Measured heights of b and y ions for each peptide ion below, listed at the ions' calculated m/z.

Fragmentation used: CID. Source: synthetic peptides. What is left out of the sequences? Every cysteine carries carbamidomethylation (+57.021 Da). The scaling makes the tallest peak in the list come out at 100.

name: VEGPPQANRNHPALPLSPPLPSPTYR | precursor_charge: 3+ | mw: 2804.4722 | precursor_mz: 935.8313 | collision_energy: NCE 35
# M/Z,Int.,assignment
741.384,100,b14 2+
1324.726,60,y12
1027.557,59,y9
684.842,37,b13 2+
889.968,33,b17 2+
1200.587,24,b11
514.282,20,y9 2+
846.452,18,b16 2+
1114.589,18,y10
720.367,16,y6
600.797,13,b11 2+
803.454,10,y15 2+
1043.563,8,b20 2+
662.867,6,y12 2+
789.910,6,b15 2+
1481.761,6,b14
1437.810,5,y13
649.323,4,b12 2+
1063.528,4,b10
1212.151,4,y22 2+
1227.673,4,y11
1605.900,4,y15
719.409,3,y13 2+
833.452,3,y7
871.983,3,y16 2+
1099.595,3,y20 2+
1289.188,3,y24 2+
536.283,2,y4
557.798,2,y10 2+
930.504,2,y8
1064.077,2,y19 2+
1368.677,2,b13
1007.055,1,y18 2+
1135.606,1,b22 2+
1184.132,1,b23 2+
1778.930,1,b17

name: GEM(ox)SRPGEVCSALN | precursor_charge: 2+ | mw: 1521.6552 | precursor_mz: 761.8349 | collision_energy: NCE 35
# M/Z,Int.,assignment
695.808,100,b13 2+
639.266,25,b12 2+
577.240,22,b5
946.430,13,y9
959.425,8,b9
860.357,7,b8
733.324,5,y13 2+
1119.456,5,b10
1277.525,5,b12
731.314,4,b7
564.245,3,y5
603.748,3,b11 2+
663.313,3,y6
404.214,2,y4
668.803,2,y12 2+
1206.488,2,b11
334.107,1,b3
1189.563,1,y11

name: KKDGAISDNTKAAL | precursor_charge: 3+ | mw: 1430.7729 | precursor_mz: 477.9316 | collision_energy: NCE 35
# M/Z,Int.,assignment
650.846,100,b13 2+
466.756,63,y9 2+
408.217,35,b8 2+
617.362,28,y6
613.367,24,b6
652.346,24,y13 2+
307.187,21,b6 2+
819.421,21,y8
615.328,19,b12 2+
410.214,18,y8 2+
732.389,16,y7
465.238,15,b9 2+
503.319,15,y5
579.809,12,b11 2+
500.283,10,b5
372.224,7,b3
402.271,7,y4
203.139,6,y2
350.703,6,b7 2+
515.762,6,b10 2+
588.299,4,y12 2+
700.399,4,b7
257.197,3,b2
309.184,3,y6 2+
366.698,3,y7 2+
815.426,3,b8
530.785,1,y11 2+

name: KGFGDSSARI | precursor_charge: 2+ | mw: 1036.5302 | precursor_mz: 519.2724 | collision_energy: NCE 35
# M/Z,Int.,assignment
909.442,100,y9
533.304,48,y5
453.725,39,b9 2+
705.353,31,y7
505.241,29,b5
852.421,27,y8
648.331,11,y6
446.272,8,y4
455.225,5,y9 2+
186.124,3,b2
359.240,3,y3
390.214,3,b4
679.305,3,b7
750.342,3,b8
333.192,2,b3
592.273,2,b6

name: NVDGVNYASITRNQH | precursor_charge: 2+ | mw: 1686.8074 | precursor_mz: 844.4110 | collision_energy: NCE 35
# M/Z,Int.,assignment
680.342,100,y12 2+
737.855,53,y13 2+
855.443,45,y7
926.480,45,y8
1203.587,42,y10
655.327,39,y5
1532.745,34,b14
1089.544,24,y9
768.411,18,y6
554.279,17,y4
1290.644,11,b12
602.297,10,y10 2+
762.342,9,b7
787.390,9,y14 2+
1404.687,8,b13
1474.703,7,y13
485.235,6,b5
766.876,6,b14 2+
1359.676,6,y12
386.167,5,b4
398.178,5,y3
599.278,4,b6
1302.655,4,y11
651.831,3,y11 2+
833.379,3,b8
1033.495,3,b10
1134.543,3,b11
329.146,2,b3
545.275,2,y9 2+
920.411,2,b9
645.826,1,b12 2+

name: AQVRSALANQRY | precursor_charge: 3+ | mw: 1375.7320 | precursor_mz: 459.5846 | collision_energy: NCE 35
# M/Z,Int.,assignment
589.325,100,y10 2+
580.284,54,y4
598.336,40,b11 2+
399.235,37,b8 2+
363.716,26,b7 2+
651.321,24,y5
539.791,18,y9 2+
613.342,18,b6
326.164,15,y5 2+
726.426,15,b7
290.646,10,y4 2+
466.241,10,y3
382.706,9,y6 2+
200.103,8,b2
307.174,8,b6 2+
338.182,6,y2
520.286,5,b10 2+
797.463,5,b8
653.355,4,y11 2+
182.081,3,y1
299.171,3,b3
764.405,3,y6

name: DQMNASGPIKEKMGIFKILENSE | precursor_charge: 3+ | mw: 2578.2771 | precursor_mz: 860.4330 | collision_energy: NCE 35
# M/Z,Int.,assignment
832.441,100,y7
1168.603,86,y21 2+
1010.543,78,y18 2+
1051.560,68,b19 2+
1116.082,66,b20 2+
833.448,50,y14 2+
1103.083,50,y20 2+
1046.061,46,y19 2+
979.509,35,y8
1173.103,35,b21 2+
1149.615,30,y10
967.027,29,y17 2+
938.516,27,y16 2+
715.842,24,b13 2+
1280.656,24,y11
560.213,22,b5
1216.619,21,b22 2+
800.895,20,b15 2+
995.018,20,b18 2+
769.400,19,y13 2+
1042.499,16,b10
744.353,15,b14 2+
1171.541,14,b11
704.346,13,y6
801.320,13,b8
521.753,12,b10 2+
375.133,11,b3
591.262,10,y5
1092.594,10,y9
650.322,8,b12 2+
914.404,8,b9
478.178,7,y4
647.245,7,b6
874.429,7,b16 2+
1299.636,7,b12
244.093,5,b2
575.311,5,y10 2+
640.831,5,y11 2+
489.176,4,b4
490.258,4,y8 2+
546.800,3,y9 2+
586.274,3,b11 2+
1232.632,3,y22 2+
349.135,2,y3
416.724,2,y7 2+
1408.750,1,y12
1537.793,1,y13

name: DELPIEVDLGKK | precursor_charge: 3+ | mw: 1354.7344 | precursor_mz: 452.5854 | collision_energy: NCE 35
# M/Z,Int.,assignment
556.340,100,y10 2+
499.798,59,y9 2+
245.077,20,b2
620.861,14,y11 2+
330.208,4,y6 2+
358.161,4,b3
445.313,3,y4
560.340,3,y5
332.229,2,y3
659.409,2,y6
697.340,2,b6
788.451,2,y7
223.160,1,y4 2+
394.729,1,y7 2+
568.298,1,b5
605.322,1,b11 2+

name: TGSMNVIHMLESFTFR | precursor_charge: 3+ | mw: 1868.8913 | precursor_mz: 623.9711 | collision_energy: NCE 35
# M/Z,Int.,assignment
856.418,100,y14 2+
747.382,61,y12 2+
570.303,57,y4
657.336,50,y5
812.902,49,y13 2+
650.805,44,b12 2+
607.289,43,b11 2+
786.378,37,y6
640.826,33,y10 2+
584.284,32,y9 2+
884.929,27,y15 2+
690.361,21,y11 2+
423.235,19,y3
542.768,17,b10 2+
590.260,12,b6
899.462,10,y7
486.225,9,b9 2+
724.339,7,b13 2+
1030.503,7,y8
848.397,6,b15 2+
840.403,5,b8
246.108,4,b3
322.187,4,y2
420.705,4,b8 2+
971.444,4,b9
515.755,3,y8 2+
703.344,3,b7
1084.528,3,b10
285.655,2,y4 2+
329.171,2,y5 2+
377.149,2,b4
393.693,2,y6 2+
450.235,2,y7 2+
491.192,2,b5
774.863,2,b14 2+
1167.562,1,y9
1213.570,1,b11

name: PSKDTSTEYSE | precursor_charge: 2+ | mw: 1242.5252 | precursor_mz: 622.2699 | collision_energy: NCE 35
# M/Z,Int.,assignment
548.743,100,b10 2+
846.384,69,b8
1009.447,68,b9
235.092,28,y2
398.156,26,y3
1096.479,24,b10
529.262,21,b5
717.341,18,b7
505.227,17,b9 2+
527.198,16,y4
428.214,15,b4
816.326,11,y7
573.743,10,y10 2+
715.278,10,y6
313.187,9,b3
1059.448,9,y9
1146.480,9,y10
616.294,4,b6
423.696,3,b8 2+
931.353,3,y8
185.092,2,b2
265.134,2,b5 2+
359.174,1,b7 2+

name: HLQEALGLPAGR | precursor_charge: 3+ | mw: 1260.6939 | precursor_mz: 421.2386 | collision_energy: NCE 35
# M/Z,Int.,assignment
400.230,100,y4
749.394,49,b7
431.743,48,b8 2+
200.619,28,y4 2+
375.201,28,b7 2+
570.336,23,y6
579.289,17,b5
346.690,14,b6 2+
862.478,9,b8
692.373,8,b6
290.148,6,b5 2+
303.178,5,y3
513.314,5,y5
285.672,4,y6 2+
342.214,4,y7 2+
257.161,3,y5 2+
508.251,3,b4
232.140,2,y2
480.269,2,b9 2+
683.420,2,y7
377.732,1,y8 2+
515.788,1,b10 2+

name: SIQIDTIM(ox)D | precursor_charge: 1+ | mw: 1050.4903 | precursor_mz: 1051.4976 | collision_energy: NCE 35
# M/Z,Int.,assignment
771.425,100,b7
918.460,71,b8
658.341,36,b6
851.382,33,y7
723.323,20,y6
610.239,16,y5
495.212,10,y4
557.293,10,b5
442.266,6,b4
394.164,4,y3
329.182,3,b3

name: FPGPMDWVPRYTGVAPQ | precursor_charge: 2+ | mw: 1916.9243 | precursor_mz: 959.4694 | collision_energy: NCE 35
# M/Z,Int.,assignment
988.521,100,y9
837.909,75,b15 2+
1674.810,60,b15
886.435,45,b16 2+
1273.669,43,y11
930.418,34,b8
802.390,31,b14 2+
1603.773,27,b14
645.270,25,b6
1087.589,24,y10
885.935,18,y16 2+
315.166,11,y3
1673.810,9,y15
1388.696,8,y12
808.898,7,y14 2+
831.349,7,b7
891.468,7,y8
1447.683,5,b12
1346.635,4,b11
530.243,3,b5
724.345,3,b12 2+
752.856,3,b13 2+
1183.572,3,b10
1616.789,3,y14
572.304,2,y6
673.821,2,b11 2+
735.367,2,y7
1504.704,2,b13
302.150,1,b3
1519.736,1,y13

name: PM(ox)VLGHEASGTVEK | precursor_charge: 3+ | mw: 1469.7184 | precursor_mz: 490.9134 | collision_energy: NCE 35
# M/Z,Int.,assignment
662.814,100,b13 2+
469.724,85,b9 2+
390.689,55,b7 2+
613.822,54,y12 2+
479.235,45,y9 2+
691.362,35,y7
326.168,31,b6 2+
620.325,26,y6
687.340,25,y13 2+
426.208,22,b8 2+
820.405,20,y8
651.328,16,b6
245.095,15,b2
476.271,11,y4
507.746,11,y10 2+
533.293,11,y5
457.248,9,b4
514.269,9,b5
564.288,7,y11 2+
310.666,6,y6 2+
276.155,5,y2
344.164,5,b3
548.758,4,b11 2+
598.292,4,b12 2+
147.113,3,y1
375.224,3,y3
410.706,2,y8 2+
851.408,2,b8
1014.485,2,y10
1096.509,2,b11
346.185,1,y7 2+
498.234,1,b10 2+
780.371,1,b7